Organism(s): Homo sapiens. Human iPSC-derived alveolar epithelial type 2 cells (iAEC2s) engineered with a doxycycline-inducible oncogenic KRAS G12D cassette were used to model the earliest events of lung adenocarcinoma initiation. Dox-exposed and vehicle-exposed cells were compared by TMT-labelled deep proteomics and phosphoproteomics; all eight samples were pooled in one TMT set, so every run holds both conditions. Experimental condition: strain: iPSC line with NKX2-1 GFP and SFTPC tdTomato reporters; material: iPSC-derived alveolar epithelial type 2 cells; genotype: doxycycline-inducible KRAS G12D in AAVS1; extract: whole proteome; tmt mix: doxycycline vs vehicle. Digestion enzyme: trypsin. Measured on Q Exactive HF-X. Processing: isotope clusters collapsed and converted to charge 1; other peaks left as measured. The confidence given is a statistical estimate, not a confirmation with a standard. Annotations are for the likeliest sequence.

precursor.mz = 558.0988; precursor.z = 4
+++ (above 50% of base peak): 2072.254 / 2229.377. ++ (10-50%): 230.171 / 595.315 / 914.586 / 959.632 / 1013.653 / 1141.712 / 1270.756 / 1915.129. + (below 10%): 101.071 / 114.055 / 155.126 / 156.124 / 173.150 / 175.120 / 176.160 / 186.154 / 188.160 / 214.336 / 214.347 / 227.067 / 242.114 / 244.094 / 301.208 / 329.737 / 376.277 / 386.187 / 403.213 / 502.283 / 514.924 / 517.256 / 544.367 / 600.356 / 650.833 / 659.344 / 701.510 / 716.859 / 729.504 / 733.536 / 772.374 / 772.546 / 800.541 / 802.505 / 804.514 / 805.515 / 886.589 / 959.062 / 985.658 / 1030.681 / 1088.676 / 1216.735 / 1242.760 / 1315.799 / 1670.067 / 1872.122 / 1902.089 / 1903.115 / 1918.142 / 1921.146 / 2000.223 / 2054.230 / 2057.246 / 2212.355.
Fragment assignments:
376.277	y1+ +K[+229.1629]
733.536	y2+ +K[+229.1629]
959.632	y4+ +PE
1088.676	y5+ +E
1216.735	y6+ +Q
1315.799	y7+ +V
301.208	b1+ +[+229.1629]-A
329.737	b2++ +K[+229.1629]
729.504	b3+ +A
800.541	b4+ +A
914.586	b5+ +N
1013.653	b6+ +V
1141.712	b7+ +Q
1270.756	b8+ +E
600.356	y6-NH3++
701.510	a3+
772.546	a4+
886.589	a5+
985.658	a6+
1242.760	a8+
2229.377	parent+
101.071	immonium Q
230.171	tag ion
Candidates, best first:
#1 [+229.1629]-AK[+229.1629]AANVQEPEK[+229.1629]K[+229.1629] (prob. 99%)
PTMs: a TMT 6/10/11-plex tag on the N-terminus, a TMT 6/10/11-plex tag on K2, a TMT 6/10/11-plex tag on K11 and a TMT 6/10/11-plex tag on K12
Error: -0.1 ppm
Explained intensity: 54%
Backbone bonds with an ion: 10 of 11
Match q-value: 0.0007
Protein match: Ribosomal RNA processing protein 1 homolog A (RRP1, P56182)
Residues the ladder does not order: P9-E10